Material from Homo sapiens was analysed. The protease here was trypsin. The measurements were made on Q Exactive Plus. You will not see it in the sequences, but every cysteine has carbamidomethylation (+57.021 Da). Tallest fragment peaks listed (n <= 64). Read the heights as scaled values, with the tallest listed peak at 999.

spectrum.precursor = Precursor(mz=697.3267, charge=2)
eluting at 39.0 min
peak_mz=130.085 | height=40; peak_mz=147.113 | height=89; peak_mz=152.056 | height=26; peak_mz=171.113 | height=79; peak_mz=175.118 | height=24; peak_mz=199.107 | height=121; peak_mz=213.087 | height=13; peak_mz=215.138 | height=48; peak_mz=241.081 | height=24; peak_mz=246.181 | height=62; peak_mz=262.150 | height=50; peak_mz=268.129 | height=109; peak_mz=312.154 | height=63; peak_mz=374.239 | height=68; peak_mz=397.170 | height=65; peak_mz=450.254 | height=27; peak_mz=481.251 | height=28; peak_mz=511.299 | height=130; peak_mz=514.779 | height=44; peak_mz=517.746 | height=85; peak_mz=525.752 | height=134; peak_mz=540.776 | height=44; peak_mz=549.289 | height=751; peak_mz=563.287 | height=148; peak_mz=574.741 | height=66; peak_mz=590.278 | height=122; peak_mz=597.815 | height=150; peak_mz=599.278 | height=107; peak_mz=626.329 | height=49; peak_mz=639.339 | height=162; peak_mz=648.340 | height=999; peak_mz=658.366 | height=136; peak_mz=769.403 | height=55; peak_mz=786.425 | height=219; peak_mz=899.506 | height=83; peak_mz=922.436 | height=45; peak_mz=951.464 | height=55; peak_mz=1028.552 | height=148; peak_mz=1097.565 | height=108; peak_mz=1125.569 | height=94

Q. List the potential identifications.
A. TPS[Phospho]EIQFHQVK
Certainty: firm

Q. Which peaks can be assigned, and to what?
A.
648.340 prec-H3PO4^2+
549.289 y9-H3PO4^2+
786.425 y6
597.815 y10-H3PO4^2+
1028.552 y8
658.366 y5
525.752 b9-H3PO4^2+
511.299 y4
199.107 b2
268.129 b3-H3PO4
1097.565 y9-H3PO4
147.113 y1
899.506 y7
171.113 a2
374.239 y3
574.741 b9^2+
397.170 b4-H3PO4
246.181 y2
769.403 y6-NH3
922.436 b8-H3PO4
514.779 y8^2+
130.085 y1-NH3
450.254 y7^2+

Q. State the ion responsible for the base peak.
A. The identity of the m/z 648.340 peak is prec-H3PO4^2+: the whole peptide after loss of phosphoric acid.

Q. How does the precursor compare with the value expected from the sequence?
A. The calculated m/z comes out at 697.3292, for an error of -3.6 ppm.